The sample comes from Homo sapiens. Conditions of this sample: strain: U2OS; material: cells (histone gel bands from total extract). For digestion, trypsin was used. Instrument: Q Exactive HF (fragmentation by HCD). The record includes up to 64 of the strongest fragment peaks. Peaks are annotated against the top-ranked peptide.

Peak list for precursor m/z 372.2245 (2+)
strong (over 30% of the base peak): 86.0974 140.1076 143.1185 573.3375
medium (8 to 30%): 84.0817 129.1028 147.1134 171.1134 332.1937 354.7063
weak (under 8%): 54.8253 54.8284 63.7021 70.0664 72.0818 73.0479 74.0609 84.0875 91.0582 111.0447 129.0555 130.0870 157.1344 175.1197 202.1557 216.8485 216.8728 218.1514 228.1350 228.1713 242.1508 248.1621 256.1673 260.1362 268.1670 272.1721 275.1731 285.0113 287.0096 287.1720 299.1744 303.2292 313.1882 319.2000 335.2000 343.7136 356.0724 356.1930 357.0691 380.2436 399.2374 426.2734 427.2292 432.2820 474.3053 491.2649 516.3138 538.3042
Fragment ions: 147.1134 y1; 218.1514 y2; 275.1731 y3; 332.1937 y4; 516.3138 y5; 573.3375 y6; 287.1720 y6++; 343.7136 y7++; 171.1134 b2; 228.1350 b3; 299.1744 b7++; 129.1028 y1-H2O; 130.0870 y1-NH3; 335.2000 y7-NH3++; 143.1185 a2; 242.1508 GK(+56.03) internal; 356.1930 GK(+56.03)GG internal; 84.0817 Imm-K-NH3; 86.0974 Imm-L/I
Possible sequences:
  GLGK(+56.03)GGAK: fairly high
Calculated mass: 742.4337 Da | Bonds covered: 7 of 7 | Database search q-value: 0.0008 | Observed mass: 742.434 Da